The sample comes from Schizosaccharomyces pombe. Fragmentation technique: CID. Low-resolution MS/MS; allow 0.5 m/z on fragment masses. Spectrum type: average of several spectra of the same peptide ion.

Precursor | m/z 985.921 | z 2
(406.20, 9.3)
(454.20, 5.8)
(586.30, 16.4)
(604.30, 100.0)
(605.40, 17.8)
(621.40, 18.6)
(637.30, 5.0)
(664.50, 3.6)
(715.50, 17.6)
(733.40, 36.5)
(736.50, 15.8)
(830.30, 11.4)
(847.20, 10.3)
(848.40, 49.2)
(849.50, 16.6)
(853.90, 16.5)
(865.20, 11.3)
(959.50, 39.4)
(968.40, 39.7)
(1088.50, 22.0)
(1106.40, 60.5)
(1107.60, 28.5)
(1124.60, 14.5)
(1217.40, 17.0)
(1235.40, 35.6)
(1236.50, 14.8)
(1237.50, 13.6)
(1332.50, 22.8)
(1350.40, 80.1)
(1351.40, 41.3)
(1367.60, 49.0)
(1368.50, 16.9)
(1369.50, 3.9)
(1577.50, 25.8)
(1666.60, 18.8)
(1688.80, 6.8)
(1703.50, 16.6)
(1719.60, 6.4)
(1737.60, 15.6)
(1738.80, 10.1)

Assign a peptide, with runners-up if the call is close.
- TYENLDEEEDEPTTASK (confidence 99%)

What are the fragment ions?
406.20  y4
586.30  y6-H2O
604.30  y6
605.40  y6 isotope
621.40  b5
733.40  y7
736.50  b6
830.30  y8-H2O
847.20  b7-H2O
848.40  y8
849.50  y8 isotope
853.90  y15++
865.20  b7
1088.50  y10-H2O
1106.40  y10
1107.60  y10 isotope
1217.40  y11-H2O
1235.40  y11
1236.50  y11 isotope
1332.50  y12-H2O
1350.40  y12
1351.40  y12 isotope
1367.60  b11
1368.50  b11 isotope
1577.50  y14
1666.60  b14
1688.80  y15-H2O
1719.60  b15-H2O
1737.60  b15

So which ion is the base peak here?
The ion y6 accounts for m/z 604.30: the last 6 residues (PTTASK), charge 1+.

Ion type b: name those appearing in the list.
b5, b6, b7, b11, b14 and b15.

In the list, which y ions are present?
y4, y6, y7, y8, y10, y11, y12, y14 and y15.

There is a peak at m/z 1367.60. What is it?
The ion observed at m/z 1367.60 is b11. It represents the first 11 residues (TYENLDEEEDE), charge 1+.